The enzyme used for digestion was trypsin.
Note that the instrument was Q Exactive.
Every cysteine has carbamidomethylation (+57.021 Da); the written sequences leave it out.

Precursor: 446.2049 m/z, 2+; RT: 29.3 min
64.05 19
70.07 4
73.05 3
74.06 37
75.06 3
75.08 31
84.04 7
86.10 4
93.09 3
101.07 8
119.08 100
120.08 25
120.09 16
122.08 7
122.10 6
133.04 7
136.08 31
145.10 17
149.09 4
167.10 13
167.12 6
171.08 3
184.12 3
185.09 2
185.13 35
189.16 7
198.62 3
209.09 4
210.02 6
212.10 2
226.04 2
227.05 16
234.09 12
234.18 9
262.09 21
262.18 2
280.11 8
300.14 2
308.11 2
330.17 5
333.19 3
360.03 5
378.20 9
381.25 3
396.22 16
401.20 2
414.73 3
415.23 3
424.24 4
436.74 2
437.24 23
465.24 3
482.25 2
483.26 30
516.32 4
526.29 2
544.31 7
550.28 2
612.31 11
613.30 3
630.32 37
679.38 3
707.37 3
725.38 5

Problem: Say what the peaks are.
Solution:
185.13	y1
396.22	y3
483.26	y4
630.32	y5
262.09	b2
167.12	y1-H2O
465.24	y4-H2O
612.31	y5-H2O
613.30	y5-NH3
74.06	a1
234.09	a2
70.07	immonium P
120.08	immonium F
133.04	immonium C(cam)

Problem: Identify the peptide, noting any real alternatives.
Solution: TCFSPNR(+10), probability 0.98

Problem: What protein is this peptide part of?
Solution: Eukaryotic translation initiation factor 3 subunit F (EIF3F, O00303), residues 255 to 261.